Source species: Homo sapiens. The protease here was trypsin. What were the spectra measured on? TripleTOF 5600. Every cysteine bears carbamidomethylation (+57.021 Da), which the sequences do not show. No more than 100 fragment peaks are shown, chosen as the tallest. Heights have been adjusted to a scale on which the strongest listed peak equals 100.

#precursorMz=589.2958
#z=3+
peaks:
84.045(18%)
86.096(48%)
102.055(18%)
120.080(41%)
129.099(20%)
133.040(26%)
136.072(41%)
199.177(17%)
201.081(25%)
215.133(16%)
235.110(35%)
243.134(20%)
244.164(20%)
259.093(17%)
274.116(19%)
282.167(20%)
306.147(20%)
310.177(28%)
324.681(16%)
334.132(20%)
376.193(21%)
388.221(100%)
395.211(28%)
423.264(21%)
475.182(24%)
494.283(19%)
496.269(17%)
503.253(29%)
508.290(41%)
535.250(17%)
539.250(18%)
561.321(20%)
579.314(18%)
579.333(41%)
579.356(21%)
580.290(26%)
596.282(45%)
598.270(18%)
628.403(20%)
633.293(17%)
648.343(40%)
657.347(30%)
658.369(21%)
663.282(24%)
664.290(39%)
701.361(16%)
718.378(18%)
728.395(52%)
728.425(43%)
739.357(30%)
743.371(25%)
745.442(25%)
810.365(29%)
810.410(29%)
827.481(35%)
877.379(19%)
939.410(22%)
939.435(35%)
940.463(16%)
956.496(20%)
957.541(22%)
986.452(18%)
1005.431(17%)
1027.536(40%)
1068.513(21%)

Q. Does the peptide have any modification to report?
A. No, none to report.

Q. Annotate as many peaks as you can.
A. 310.177 [y2], 423.264 [y3], 728.395 [y6], 827.481 [y7], 956.496 [y8], 1027.536 [y9], 395.211 [b4], 508.290 [b5], 579.333 [b6], 739.357 [b7], 939.435 [b9], 810.410 [b15(2+)], 561.321 [b6-18], 306.147 [internal AYA], 84.045 [imm E-18], 86.096 [imm L/I], 102.055 [imm E]

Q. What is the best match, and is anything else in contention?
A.
#1 HGSILACAEVAYALYK [high, 90%]